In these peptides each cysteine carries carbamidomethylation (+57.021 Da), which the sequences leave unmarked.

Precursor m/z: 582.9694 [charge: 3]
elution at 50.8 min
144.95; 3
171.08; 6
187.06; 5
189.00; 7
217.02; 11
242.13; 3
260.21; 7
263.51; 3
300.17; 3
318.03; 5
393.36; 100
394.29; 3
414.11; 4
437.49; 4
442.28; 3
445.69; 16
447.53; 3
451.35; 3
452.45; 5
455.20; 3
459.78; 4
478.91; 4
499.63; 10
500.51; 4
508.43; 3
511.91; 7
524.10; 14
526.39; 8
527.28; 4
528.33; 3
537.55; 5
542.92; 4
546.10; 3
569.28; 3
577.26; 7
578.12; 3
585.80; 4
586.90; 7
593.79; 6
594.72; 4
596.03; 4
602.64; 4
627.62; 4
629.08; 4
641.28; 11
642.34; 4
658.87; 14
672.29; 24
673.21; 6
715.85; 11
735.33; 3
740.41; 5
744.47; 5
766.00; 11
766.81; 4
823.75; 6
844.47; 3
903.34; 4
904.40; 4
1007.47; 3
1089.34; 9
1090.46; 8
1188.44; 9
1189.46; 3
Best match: TDTIKVGEYVDHEIK (confidence 99%)
Molecular formula: C77H123N19O27
Calculated mass: 1745.8836 Da
Mass error: +1.6 ppm
Matched intensity: 31%
Bond coverage: 10 of 14
Protein: Copper amine oxidase domain protein (HMPREF0389_01225, D6GSY8)
Protein's organism: Filifactor alocis
Precursor neutral mass: 1745.886 Da
Explained peaks:
189.00,a2
217.02,b2
242.13,y2-H2O
260.21,y2
300.17,b3-H2O
318.03,b3
452.45,y7(2+)
526.39,y4
527.28,y4 iso1
641.28,y5
642.34,y5 iso1
658.87,y11(2+)
715.85,y12(2+)
740.41,y6
744.47,b13(2+)
766.00,y13(2+)
844.47,b8
903.34,y7
1007.47,b9
1089.34,y9
1188.44,y10
1189.46,y10 iso1

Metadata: Material from Filifactor alocis was analysed. Conditions of this sample: material: cells; medium: fastidious anaerobe agar; time: 3 days; extract: tryptic digest (PreOmics iST). Protein cleavage by trypsin. The peptide ions were fragmented by HCD; the mass spectrometer was Orbitrap Fusion. MS2 resolution: low (0.5 m/z tolerance).